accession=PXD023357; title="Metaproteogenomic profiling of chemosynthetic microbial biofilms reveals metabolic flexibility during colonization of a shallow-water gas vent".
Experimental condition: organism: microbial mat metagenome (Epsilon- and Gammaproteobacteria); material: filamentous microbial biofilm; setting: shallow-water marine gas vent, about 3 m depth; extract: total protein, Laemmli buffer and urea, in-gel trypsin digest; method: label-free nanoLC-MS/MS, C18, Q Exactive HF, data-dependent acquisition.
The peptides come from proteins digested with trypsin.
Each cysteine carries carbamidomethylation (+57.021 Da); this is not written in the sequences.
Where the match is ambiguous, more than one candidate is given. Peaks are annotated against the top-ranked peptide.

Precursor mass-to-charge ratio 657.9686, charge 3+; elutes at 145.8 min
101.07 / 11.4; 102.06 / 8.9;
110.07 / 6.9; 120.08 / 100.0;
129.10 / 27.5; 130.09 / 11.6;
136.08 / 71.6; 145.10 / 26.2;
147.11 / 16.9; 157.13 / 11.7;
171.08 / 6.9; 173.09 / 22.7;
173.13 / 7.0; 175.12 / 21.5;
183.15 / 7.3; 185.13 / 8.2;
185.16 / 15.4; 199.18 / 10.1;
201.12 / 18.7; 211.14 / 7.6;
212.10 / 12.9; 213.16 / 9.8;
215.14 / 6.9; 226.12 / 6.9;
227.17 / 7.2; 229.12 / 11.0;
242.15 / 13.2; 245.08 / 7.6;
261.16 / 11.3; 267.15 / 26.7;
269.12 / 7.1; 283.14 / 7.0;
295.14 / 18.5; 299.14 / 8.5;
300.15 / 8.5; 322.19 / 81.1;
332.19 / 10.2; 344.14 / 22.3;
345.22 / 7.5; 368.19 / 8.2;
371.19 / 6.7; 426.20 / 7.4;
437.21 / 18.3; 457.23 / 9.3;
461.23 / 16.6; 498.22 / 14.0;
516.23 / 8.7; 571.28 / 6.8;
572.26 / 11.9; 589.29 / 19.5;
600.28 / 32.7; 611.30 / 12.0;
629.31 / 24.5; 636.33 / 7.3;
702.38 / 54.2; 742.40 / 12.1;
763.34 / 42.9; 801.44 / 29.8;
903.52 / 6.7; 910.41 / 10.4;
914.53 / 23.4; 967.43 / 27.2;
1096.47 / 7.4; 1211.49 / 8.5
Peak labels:
175.12,y1
322.19,y2
437.21,y3
600.28,y4
763.34,y5
910.41,y6
967.43,y7
1096.47,y8
1211.49,y9
295.14,b2
267.15,a2
212.10,int(PN)
245.08,int(DE)
269.12,int(GPN)
344.14,int(VDE)
368.19,int(VGPN)
426.20,int(PNVD)
102.06,immonium E
120.08,immonium F
136.08,immonium Y
Leading candidate: FFVGPNVDEGFYYDFR
Confidence: 99%
Modified residues: none | Molecular formula: C96H122N20O26 | Mass error: +0.0 ppm